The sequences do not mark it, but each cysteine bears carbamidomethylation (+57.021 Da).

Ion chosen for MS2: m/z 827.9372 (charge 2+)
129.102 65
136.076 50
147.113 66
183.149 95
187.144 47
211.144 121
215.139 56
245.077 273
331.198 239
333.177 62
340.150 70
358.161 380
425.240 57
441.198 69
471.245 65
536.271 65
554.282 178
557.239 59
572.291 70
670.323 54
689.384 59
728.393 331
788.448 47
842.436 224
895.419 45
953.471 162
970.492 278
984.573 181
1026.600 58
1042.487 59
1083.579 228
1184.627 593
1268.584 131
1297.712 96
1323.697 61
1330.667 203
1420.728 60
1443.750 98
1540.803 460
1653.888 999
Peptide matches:
#1 EDLITIQNPNALDAK (0.99)
Modifications: none
Elemental formula: C71H119N19O26
Calculated mass: 1653.8574 Da
Precursor error: +1.5 ppm
Backbone bonds with an ion: 9 of 14
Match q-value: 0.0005
Residues whose order the peaks leave open: E1-D2, P9-L12, D13-A14
Fragment assignments: 1184.627 -> y11, 358.161 -> b3, 728.393 -> y7, 970.492 -> y9, 245.077 -> b2, 1083.579 -> y10, 842.436 -> y8, 554.282 -> b5-H2O, 953.471 -> y9-NH3, 1297.712 -> y12, 572.291 -> b5, 340.150 -> b3-H2O, 147.113 -> y1, 471.245 -> b4, 129.102 -> y1-H2O, 333.177 -> y3, 215.139 -> internal IT, 187.144 -> internal IT-CO

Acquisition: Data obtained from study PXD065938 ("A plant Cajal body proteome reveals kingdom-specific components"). Taxon: Nicotiana benthamiana. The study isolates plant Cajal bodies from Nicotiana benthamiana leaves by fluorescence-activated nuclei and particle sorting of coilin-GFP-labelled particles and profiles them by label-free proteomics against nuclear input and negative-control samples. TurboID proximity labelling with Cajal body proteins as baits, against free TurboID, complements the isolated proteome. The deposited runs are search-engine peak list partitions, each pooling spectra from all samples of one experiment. Enzyme: trypsin. Fragment m/z values are singly charged equivalents where a charge could be assigned, and as recorded otherwise.